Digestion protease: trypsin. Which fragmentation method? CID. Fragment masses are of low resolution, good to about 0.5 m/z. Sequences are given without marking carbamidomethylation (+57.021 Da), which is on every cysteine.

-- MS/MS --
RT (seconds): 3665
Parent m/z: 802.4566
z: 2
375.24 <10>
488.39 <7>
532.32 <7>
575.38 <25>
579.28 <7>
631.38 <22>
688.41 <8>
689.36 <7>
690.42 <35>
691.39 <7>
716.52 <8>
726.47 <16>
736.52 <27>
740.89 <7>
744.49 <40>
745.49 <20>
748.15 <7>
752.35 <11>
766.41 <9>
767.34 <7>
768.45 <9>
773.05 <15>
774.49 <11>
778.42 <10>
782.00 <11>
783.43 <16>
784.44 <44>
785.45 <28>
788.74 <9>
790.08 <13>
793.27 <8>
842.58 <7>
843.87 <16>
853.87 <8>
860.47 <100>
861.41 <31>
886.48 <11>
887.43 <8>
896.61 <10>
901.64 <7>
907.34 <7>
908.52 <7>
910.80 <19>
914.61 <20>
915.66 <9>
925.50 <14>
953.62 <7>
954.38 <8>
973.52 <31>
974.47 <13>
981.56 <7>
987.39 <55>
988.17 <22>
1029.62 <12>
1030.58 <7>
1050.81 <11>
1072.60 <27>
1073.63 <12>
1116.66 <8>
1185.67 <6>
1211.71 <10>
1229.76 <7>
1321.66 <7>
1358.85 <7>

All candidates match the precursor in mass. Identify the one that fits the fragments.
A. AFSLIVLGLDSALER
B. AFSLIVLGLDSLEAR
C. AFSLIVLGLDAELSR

B, peptide AFSLIVLGLDSLEAR.

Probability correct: 99%
Ions assigned: y3 = 375.24; y4 = 488.39; b5 = 532.32; y5 = 575.38; b6 = 631.38; y6 = 690.42; y6 13C = 691.39; a7 = 716.52; b7-18 = 726.47; b7 = 744.49; b7 13C = 745.49; b8-18 = 783.43; precursor-18^2+ = 793.27; y8-18 = 842.58; y8 = 860.47; y8 13C = 861.41; b9-18 = 896.61; b9 = 914.61; b9 13C = 915.66; y9 = 973.52; y9 13C = 974.47; b10 = 1029.62; b10 13C = 1030.58; y10 = 1072.60; y10 13C = 1073.63; b11 = 1116.66; y11 = 1185.67; b12-18 = 1211.71; b12 = 1229.76; b13 = 1358.85